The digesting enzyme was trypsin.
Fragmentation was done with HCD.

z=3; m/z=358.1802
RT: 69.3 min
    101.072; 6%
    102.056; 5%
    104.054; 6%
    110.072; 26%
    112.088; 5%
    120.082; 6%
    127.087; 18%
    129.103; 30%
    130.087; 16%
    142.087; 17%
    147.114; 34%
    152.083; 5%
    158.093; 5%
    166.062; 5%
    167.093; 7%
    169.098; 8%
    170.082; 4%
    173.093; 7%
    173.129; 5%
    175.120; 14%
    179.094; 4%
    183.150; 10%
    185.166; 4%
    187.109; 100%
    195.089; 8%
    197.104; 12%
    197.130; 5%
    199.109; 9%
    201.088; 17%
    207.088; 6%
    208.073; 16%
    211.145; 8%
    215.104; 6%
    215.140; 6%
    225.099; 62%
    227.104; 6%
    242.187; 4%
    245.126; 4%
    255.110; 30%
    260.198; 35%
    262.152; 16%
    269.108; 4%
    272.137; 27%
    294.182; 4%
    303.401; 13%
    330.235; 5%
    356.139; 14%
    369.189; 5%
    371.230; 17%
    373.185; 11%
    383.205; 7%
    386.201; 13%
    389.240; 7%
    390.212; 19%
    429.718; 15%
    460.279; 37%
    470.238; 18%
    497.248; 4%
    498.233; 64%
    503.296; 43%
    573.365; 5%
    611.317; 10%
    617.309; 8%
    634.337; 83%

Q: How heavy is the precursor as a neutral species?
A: Applying (m/z − 1.00728) × 3 yields 1071.519 Da.

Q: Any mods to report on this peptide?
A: No modifications to list.

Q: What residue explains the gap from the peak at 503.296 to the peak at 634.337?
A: It works out to 131.041, which fits methionine (M) (residue mass 131.040).

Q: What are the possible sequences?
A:
* DVSHMLQSR (confidence 99%)

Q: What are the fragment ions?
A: 187.11 is a2 | 634.34 is y5 | 503.30 is y4 | 110.07 is immonium H | 390.21 is y3 | 262.15 is y2 | 429.72 is y7++ | 356.14 is int. SHM | 175.12 is y1 | 386.20 is y6++ | 373.19 is y3-NH3 | 617.31 is y5-NH3 | 215.10 is b2 | 104.05 is immonium M | 101.07 is immonium Q | 158.09 is y1-NH3 | 112.09 is immonium R-NH3 | 245.13 is y2-NH3